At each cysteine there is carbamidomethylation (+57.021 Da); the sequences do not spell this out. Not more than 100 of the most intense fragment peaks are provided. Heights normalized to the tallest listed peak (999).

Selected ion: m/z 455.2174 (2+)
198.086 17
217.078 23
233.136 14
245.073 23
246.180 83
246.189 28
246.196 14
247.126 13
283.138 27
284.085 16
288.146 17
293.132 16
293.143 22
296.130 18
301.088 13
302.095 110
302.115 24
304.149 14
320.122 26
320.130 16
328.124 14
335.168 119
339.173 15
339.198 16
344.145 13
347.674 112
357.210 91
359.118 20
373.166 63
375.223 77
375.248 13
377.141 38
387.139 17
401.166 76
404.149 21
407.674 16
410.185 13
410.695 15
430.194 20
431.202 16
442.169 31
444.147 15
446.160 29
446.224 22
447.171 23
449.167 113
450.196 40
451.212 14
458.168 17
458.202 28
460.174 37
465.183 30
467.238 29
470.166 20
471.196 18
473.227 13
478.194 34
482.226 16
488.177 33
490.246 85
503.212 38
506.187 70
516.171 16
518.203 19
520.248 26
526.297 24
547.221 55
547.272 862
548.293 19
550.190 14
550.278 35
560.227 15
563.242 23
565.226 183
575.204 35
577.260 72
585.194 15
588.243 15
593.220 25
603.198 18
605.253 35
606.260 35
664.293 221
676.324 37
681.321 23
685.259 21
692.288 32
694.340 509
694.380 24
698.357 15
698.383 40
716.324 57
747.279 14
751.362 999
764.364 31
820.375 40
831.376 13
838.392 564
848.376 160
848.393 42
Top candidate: ASGFGDEVK (very high, 99%)
Modifications: none; Elemental formula: C39H60N10O15; Theoretical neutral mass: 908.4240 Da; Explained intensity: 60%; Backbone bonds with an ion: 7 of 8; From protein: Glutamyl-tRNA(Gln) amidotransferase subunit A (gatA, B8GZJ5); Protein positions: 350-358; Order not shown by the fragments: V8-K9
Peak annotations: 198.086 -> b3-H2O+ | 246.180 -> y2+ | 284.085 -> internal GDE-H2O | 302.095 -> internal GDE | 320.122 -> internal FGD | 344.145 -> internal DEV | 347.674 -> y6++ | 357.210 -> y3-H2O+ | 375.223 -> y3+ | 401.166 -> internal GDEV | 410.695 -> y8-H2O++ | 449.167 -> internal FGDE | 473.227 -> y4-NH3+ | 490.246 -> y4+ | 547.272 -> y5+ | 676.324 -> y6-H2O+ | 694.340 -> y6+ | 751.362 -> y7+ | 820.375 -> y8-H2O+ | 838.392 -> y8+

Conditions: The origin of the sample is Caulobacter vibrioides NA1000. Sample details: strain: NA1000; medium: PYE. enzyme=trypsin. The mass spectrometer was timsTOF Pro.